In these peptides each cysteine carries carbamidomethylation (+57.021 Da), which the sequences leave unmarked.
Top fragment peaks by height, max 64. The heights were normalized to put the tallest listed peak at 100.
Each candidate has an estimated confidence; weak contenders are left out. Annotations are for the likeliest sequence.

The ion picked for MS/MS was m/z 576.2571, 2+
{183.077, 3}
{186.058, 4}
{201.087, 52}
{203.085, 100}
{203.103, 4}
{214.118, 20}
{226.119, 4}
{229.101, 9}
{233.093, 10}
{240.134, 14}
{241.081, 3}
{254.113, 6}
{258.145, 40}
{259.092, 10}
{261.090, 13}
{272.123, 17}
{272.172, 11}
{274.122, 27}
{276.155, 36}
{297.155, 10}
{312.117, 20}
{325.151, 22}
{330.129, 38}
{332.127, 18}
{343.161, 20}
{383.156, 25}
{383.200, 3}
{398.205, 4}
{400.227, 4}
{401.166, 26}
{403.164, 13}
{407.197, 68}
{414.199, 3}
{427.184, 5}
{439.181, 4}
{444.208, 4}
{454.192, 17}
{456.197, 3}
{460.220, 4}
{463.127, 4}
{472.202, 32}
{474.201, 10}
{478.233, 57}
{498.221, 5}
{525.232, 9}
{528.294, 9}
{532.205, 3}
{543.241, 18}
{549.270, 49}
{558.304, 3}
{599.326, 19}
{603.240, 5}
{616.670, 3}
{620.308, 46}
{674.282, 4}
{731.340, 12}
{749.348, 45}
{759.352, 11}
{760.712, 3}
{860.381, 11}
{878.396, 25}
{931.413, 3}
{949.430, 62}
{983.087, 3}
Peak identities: 183.08 is internal-AE-H2O, 201.09 is internal-AE, 203.09 is b2, 214.12 is internal-AAA, 233.09 is internal-ME-CO, 241.08 is internal-EE-H2O, 254.11 is internal-EAA-H2O, 258.15 is y2-H2O, 259.09 is internal-EE, 261.09 is internal-ME, 272.12 is internal-EAA, 274.12 is b3, 276.16 is y2, 312.12 is internal-AEE-H2O, 330.13 is internal-AEE, 332.13 is internal-MAE, 343.16 is internal-EAAA, 401.17 is internal-AEEA, 403.16 is b4, 407.20 is y3, 460.22 is y4-H2O, 478.23 is y4, 532.21 is b5, 549.27 is y5, 603.24 is b6, 620.31 is y6, 674.28 is b7, 731.34 is y7-H2O, 749.35 is y7, 860.38 is y8-H2O, 878.40 is y8, 931.41 is y9-H2O, 949.43 is y9
Peptide candidates:
  AMAEEAAAMEK (prob. 99%)
Mods: none; Theoretical neutral mass: 1150.4998 Da; Mass error: -0.2 ppm; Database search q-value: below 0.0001

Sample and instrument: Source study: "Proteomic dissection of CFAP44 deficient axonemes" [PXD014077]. Sample: Leishmania mexicana MHOM/GT/2001/U1103. The sample: strain: MHOM/GT/2001/U1103 Cas9 T7; material: flagellar skeletons (axonemes) of promastigotes; genotype: parental (Cas9 T7); extract: detergent- and salt-insoluble flagellar skeleton fraction. Proteins were digested with trypsin. MS/MS on Q Exactive, fragmentation by HCD.